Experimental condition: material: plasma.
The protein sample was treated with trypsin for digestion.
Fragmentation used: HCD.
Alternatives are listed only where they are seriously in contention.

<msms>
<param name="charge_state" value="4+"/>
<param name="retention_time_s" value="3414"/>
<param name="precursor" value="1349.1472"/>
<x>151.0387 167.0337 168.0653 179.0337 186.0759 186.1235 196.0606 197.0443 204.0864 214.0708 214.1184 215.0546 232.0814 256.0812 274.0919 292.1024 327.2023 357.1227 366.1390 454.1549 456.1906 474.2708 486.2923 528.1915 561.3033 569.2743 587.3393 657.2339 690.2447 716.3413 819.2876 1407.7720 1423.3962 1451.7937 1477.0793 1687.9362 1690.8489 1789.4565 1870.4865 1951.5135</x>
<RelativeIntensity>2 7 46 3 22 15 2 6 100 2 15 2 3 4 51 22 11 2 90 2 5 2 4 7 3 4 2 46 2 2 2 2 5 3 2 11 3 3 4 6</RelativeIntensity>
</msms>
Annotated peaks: none
Candidate: no peptide assigned